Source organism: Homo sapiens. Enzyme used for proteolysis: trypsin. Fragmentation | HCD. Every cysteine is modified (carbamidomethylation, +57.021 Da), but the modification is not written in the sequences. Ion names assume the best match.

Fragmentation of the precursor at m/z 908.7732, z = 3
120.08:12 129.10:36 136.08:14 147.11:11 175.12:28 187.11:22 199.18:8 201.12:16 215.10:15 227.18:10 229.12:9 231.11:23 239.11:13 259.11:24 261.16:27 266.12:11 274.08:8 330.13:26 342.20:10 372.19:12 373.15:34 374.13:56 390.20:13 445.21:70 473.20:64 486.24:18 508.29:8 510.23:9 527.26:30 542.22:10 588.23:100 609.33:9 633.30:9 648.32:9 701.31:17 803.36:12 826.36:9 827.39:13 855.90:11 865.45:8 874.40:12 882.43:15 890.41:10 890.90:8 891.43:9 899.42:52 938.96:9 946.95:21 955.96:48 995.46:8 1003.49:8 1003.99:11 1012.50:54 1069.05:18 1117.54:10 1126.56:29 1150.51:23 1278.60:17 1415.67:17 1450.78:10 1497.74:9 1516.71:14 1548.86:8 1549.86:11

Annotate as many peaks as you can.
- 147.11: y1 +K
- 261.16: y2 +N
- 390.20: y3 +E
- 527.26: y4 +H
- 803.36: y6 +FE
- 874.40: y7 +A
- 1150.51: y9 +FE
- 1278.60: y10 +K
- 1415.67: y11 +H
- 1516.71: y12 +T
- 827.39: y13++ +H
- 855.90: y14++ +G
- 899.42: y15++ +S
- 955.96: y16++ +I
- 1012.50: y17++ +L
- 1069.05: y18++ +I
- 1126.56: y19++ +D
- 259.11: b2 +(pyro)-QF
- 374.13: b3 +D
- 473.20: b4 +V
- 588.23: b5 +D
- 701.31: b6 +I
- 129.10: y1-H2O
- 372.19: y3-H2O
- 510.23: y4-NH3
- 890.41: y15-H2O++
- 890.90: y15-NH3++
- 946.95: y16-H2O++
- 1003.49: y17-H2O++
- 1003.99: y17-NH3++
- 1117.54: y19-H2O++
- 231.11: a2
- 445.21: a4
- 187.11: int DV-CO
- 199.18: int IL-CO
- 201.12: int IS
- 215.10: int DV
- 227.18: int IL
- 229.12: int DI
- 239.11: int HT
- 330.13: int DVD
- 342.20: int DIL
- 120.08: immonium F

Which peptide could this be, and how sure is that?
(pyro)-QFDVDILISGHTHKFEAFEHENK [confident]

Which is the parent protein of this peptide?
Vacuolar protein sorting-associated protein 29 (VPS29, Q9UBQ0), residues 105 to 127.

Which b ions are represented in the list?
b2, b3, b4, b5 and b6.

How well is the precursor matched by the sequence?
Theoretical m/z = 908.7733, thus error = -0.1 ppm.

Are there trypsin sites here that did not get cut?
1 altogether: after K14.